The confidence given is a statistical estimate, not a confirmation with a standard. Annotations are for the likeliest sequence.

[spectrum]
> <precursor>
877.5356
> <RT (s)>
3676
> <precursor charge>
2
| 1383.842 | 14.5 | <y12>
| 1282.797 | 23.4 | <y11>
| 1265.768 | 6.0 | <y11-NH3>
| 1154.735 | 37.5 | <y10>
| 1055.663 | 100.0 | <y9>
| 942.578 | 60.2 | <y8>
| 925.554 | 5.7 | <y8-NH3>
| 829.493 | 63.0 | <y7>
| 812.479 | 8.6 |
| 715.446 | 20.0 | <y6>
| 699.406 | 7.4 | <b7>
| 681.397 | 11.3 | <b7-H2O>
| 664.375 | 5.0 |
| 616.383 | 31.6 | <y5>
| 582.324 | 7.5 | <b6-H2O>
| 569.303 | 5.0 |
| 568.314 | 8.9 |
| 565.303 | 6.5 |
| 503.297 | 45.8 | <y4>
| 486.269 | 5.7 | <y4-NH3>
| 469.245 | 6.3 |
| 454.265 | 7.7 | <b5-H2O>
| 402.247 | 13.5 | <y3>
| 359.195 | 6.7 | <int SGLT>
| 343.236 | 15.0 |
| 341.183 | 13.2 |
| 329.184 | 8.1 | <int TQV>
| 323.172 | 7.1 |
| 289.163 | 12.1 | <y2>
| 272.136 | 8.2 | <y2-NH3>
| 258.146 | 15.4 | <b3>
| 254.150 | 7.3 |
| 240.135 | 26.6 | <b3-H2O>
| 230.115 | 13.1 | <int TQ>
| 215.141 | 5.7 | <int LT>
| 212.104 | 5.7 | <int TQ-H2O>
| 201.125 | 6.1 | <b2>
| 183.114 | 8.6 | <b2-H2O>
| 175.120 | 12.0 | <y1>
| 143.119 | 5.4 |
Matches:
1) LSGLTQVLLNVLTLNR [99%]
Precursor mass error: +6.0 ppm
Organism: Homo sapiens

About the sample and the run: Source organism: Homo sapiens. Method used for fragmentation: HCD.